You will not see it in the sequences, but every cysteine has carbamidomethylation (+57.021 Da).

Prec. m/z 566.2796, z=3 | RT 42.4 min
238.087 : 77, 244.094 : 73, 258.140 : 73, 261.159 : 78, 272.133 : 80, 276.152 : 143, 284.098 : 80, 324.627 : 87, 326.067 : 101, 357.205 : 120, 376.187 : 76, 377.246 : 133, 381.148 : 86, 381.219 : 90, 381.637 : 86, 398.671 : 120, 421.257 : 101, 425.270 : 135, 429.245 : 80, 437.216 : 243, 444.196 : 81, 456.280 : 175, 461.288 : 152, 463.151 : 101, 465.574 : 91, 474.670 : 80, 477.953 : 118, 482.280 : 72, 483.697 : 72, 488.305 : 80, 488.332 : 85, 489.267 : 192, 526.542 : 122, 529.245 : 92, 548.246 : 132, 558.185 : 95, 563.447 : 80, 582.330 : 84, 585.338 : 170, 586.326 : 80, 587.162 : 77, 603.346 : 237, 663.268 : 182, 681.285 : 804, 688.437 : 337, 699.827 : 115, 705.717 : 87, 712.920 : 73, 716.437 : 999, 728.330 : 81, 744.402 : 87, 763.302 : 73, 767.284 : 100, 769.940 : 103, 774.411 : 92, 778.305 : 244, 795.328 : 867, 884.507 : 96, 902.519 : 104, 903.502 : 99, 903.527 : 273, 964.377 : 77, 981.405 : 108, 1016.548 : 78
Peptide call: KVFLDLWNDEFDR
Est. probability: 0.99
Could also be: n/a
Modifications: none; Explained intensity: 54%; Bonds covered: 6 of 12; Species: Caulobacter vibrioides; Measured neutral mass: 1695.817 Da; Residues the ladder does not order: K1-L4, D9-E10, F11-R13
Assigned peaks:
238.087 : 77 ?, 244.094 : 73 ?, 258.140 : 73 ?, 261.159 : 78 internal FL, 272.133 : 80 y2-H2O, 276.152 : 143 ?, 284.098 : 80 ?, 324.627 : 87 ?, 326.067 : 101 ?, 357.205 : 120 ?, 376.187 : 76 internal FLD, 377.246 : 133 ?, 381.148 : 86 ?, 381.219 : 90 ?, 381.637 : 86 ?, 398.671 : 120 ?, 421.257 : 101 ?, 425.270 : 135 ?, 429.245 : 80 ?, 437.216 : 243 y3, 444.196 : 81 ?, 456.280 : 175 ?, 461.288 : 152 ?, 463.151 : 101 ?, 465.574 : 91 ?, 474.670 : 80 ?, 477.953 : 118 ?, 482.280 : 72 ?, 483.697 : 72 ?, 488.305 : 80 ?, 488.332 : 85 b4, 489.267 : 192 ?, 526.542 : 122 ?, 529.245 : 92 internal DLWN, 548.246 : 132 y4-H2O, 558.185 : 95 ?, 563.447 : 80 ?, 582.330 : 84 ?, 585.338 : 170 b5-H2O, 586.326 : 80 b5-NH3, 587.162 : 77 ?, 603.346 : 237 b5, 663.268 : 182 y5-H2O, 681.285 : 804 y5, 688.437 : 337 a6, 699.827 : 115 ?, 705.717 : 87 ?, 712.920 : 73 ?, 716.437 : 999 b6, 728.330 : 81 ?, 744.402 : 87 ?, 763.302 : 73 ?, 767.284 : 100 ?, 769.940 : 103 ?, 774.411 : 92 ?, 778.305 : 244 y6-NH3, 795.328 : 867 y6, 884.507 : 96 b7-H2O, 902.519 : 104 b7, 903.502 : 99 ?, 903.527 : 273 ?, 964.377 : 77 y7-NH3, 981.405 : 108 y7, 1016.548 : 78 b8

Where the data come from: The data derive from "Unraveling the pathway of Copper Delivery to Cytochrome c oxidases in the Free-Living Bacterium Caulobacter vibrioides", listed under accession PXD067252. Material from Caulobacter vibrioides NA1000 was analysed. Sample conditions: strain: NA1000; material: whole cells. Protease: trypsin. Data were collected on timsTOF Pro.